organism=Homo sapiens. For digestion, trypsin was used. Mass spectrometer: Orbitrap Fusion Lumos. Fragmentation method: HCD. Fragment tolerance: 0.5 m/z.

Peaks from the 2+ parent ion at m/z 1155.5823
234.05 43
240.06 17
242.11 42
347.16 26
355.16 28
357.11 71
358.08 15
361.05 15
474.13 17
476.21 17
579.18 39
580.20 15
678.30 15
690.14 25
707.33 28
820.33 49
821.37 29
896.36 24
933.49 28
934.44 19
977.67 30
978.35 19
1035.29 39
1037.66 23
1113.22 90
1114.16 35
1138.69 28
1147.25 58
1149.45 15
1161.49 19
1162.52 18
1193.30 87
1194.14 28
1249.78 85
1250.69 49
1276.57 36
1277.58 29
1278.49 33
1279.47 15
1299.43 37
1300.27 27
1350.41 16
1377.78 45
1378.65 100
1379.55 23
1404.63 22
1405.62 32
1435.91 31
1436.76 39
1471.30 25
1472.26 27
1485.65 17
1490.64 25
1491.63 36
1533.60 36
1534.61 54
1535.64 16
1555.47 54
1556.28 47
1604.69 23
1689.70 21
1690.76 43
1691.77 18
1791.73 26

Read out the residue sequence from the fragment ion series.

The precursor sits at m/z 1155.5823 with charge 2+, so the neutral mass is 2309.150 Da.

Here is the y series, read from the C-terminus and starting from water plus a proton (19.018):
y2 234.05: +215.03 = a gap consistent with K/Q + S, or N + T
y3 347.16: +113.11 = L/I
y4 476.21: +129.05 = E
y5 579.18: +102.97 = C
y6 707.33: +128.15 = K/Q
y7 820.33: +113.00 = L/I
y8 933.49: +113.16 = L/I
y10 1161.49: +228.00 = a gap consistent with D + L/I, or E + V, or M + P, or N + N
y11 1276.57: +115.08 = D
y12 1404.63: +128.06 = K/Q
y13 1533.60: +128.97 = E
y? 1689.70: +156.10 = a gap consistent with R, or G + V
Subtracting the last y ion from MH+: 620.46 = residues left unassigned

b series read N-terminus first; origin at a proton (1.007):
b2 242.11: +241.10 = a gap consistent with K/Q + L/I
b3 357.11: +115.00 = D
b? 678.30: +321.19 = residues left unassigned
b? 1149.45: +471.15 = residues left unassigned
b? 1278.49: +129.04 = E
b? 1490.64: +212.15 = a gap consistent with D + P, or L/I + V

Between the cleavages of b 357.11 and y 1689.70, by the precursor mass: 264.35 = a gap consistent with T + Y
Between the cleavages of b 678.30 and y 1689.70, by the precursor mass: 56.84 = G
Between the cleavages of b 678.30 and y 1533.60, by the precursor mass: 99.26 = V
Between the cleavages of b 1278.49 and y 933.49, by the precursor mass: 99.18 = V

Combined: [241.10]D[264.35]GVE(K/Q)DEVLL(K/Q)CEL[215.03]. These steps give only the mass of each gap. L is written for L/I.

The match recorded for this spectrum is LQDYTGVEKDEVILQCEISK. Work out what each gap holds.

LQ accounts for the 241.10 gap (calc. 241.143).
YT accounts for the 264.35 gap (calc. 264.111).
SK accounts for the 215.03 gap (calc. 215.127).
The peptide's calculated mass is 2309.146 Da.

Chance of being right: 99%
Peak identities:
* 357.11 = b3
* 820.33 = y7
* 234.05 = y2
* 242.11 = b2
* 579.18 = y5
* 1035.29 = y18++
* 1533.60 = y13
* 1276.57 = y11
* 1278.49 = b11
* 977.67 = y17++
* 1277.58 = y11 13C
* 821.37 = y7 13C
* 933.49 = y8
* 707.33 = y6
* 347.16 = y3
* 690.14 = y6-NH3
* 1490.64 = b13
* 896.36 = y16++
* 1404.63 = y12
* 1689.70 = y15
* 934.44 = y8 13C
* 1161.49 = y10
* 476.21 = y4
* 1279.47 = b11 13C
* 1149.45 = b10
* 358.08 = b3 13C
* 580.20 = y5 13C
* 678.30 = b6